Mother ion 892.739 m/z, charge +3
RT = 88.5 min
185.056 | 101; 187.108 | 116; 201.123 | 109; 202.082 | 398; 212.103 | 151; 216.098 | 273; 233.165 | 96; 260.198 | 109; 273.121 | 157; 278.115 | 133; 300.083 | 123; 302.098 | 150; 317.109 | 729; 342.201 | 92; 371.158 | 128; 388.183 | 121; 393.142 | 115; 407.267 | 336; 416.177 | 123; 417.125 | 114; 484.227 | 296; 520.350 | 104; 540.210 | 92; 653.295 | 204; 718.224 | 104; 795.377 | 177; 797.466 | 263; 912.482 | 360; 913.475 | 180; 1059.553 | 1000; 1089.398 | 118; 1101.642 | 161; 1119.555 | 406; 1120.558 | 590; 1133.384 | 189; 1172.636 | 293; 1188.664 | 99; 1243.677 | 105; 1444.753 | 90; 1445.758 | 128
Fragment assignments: b2-17 = 185.06; internal VS = 187.11; b2 = 202.08; y2 = 260.20; internal SNA = 273.12; internal YN = 278.12; b3-17 = 300.08; internal DDA = 302.10; b3 = 317.11; a4 = 388.18; internal DYN = 393.14; y3 = 407.27; b4 = 416.18; internal DDAD = 417.13; y4 = 520.35; internal FDYN = 540.21; y6 = 797.47; y7 = 912.48; y8 = 1059.55; b11 = 1133.38; y9 = 1172.64; y10 = 1243.68; y12 = 1444.75; y12 iso1 = 1445.76
Likeliest peptide: SNDVDDADDGEVSNAIFDYNLFLK
Chance of being right: 99%
Formula: C116H170N28O45
Monoisotopic mass: 2675.1875 Da
Backbone bonds with an ion: 13 of 23
Taxon: Dreissena polymorpha
Measured neutral mass: 2675.195 Da
Stretches of unproven order: S1-N2, D5-E11, S13-N14, Y19-N20, L23-K24

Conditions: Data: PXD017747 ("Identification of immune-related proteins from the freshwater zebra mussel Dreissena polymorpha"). The origin of the sample is Dreissena polymorpha. For digestion, trypsin was used. The instrument was Q Exactive HF.